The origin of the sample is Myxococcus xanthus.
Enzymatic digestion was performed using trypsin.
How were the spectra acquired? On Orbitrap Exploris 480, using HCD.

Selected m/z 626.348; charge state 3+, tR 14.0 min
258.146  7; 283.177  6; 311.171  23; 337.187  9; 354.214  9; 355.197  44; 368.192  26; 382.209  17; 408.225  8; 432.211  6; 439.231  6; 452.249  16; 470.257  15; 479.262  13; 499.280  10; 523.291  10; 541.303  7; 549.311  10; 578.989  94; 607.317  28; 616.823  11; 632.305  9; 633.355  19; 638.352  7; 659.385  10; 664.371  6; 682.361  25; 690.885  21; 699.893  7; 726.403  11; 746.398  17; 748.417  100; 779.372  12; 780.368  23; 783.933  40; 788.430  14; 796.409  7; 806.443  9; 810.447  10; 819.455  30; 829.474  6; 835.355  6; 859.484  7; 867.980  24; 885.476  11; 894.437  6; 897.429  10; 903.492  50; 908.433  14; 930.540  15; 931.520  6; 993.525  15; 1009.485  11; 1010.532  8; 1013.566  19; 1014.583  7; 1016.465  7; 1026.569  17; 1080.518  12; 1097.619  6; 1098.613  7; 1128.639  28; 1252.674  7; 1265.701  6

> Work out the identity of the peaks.
470.257	y4
541.303	y5 +A
638.352	y6 +P
355.197	y7^2 +A
806.443	y8 +P
903.492	y9 +P
452.249	y9^2
1128.639	y11 +PK
664.371	y13^2 +AQ
699.893	y14^2 +A
748.417	y15^2 +P
783.933	y16^2 +A
819.455	y17^2 +A
867.980	y18^2 +P
578.989	y18^3
311.171	b4
382.209	b5 +A
479.262	b6 +P
523.291	y5-18
788.430	y8-18
885.476	y9-18
1013.566	y10-18
690.885	y14-18^2
810.447	y17-18^2
283.177	a4
354.214	a5
258.146	internal-EK
337.187	internal-PAAP
368.192	internal-PAAQ
408.225	internal-PAAPA

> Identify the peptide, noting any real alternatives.
AAPAAPAAQPKPPAPAPEKP (confident)